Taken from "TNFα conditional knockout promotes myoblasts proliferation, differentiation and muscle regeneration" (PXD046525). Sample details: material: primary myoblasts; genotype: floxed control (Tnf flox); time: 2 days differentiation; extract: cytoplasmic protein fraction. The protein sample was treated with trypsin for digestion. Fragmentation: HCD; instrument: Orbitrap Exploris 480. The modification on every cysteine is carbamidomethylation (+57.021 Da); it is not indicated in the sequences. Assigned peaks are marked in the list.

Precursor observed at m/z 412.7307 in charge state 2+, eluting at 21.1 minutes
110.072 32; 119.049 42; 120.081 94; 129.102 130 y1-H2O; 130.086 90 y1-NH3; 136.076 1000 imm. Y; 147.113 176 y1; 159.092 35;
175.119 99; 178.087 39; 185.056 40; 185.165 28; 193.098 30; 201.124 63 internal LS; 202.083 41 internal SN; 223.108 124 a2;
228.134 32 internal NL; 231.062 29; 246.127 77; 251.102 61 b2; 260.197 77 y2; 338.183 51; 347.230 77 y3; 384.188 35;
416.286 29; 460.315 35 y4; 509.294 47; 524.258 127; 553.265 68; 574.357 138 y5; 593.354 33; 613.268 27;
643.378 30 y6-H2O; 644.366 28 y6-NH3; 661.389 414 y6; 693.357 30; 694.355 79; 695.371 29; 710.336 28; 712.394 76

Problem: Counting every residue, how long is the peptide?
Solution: Length: 7 residues.

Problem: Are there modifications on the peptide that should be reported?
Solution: The answer is no.

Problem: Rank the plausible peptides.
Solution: {"YSNLSLK": "99%"}

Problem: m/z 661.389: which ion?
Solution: Assignment for m/z 661.389: y6, i.e. the last 6 residues (SNLSLK), charge 1+.

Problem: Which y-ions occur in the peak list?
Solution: y1, y2, y3, y4, y5 and y6.

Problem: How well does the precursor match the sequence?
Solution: Calculated m/z 412.7293 implies an error of +3.5 ppm.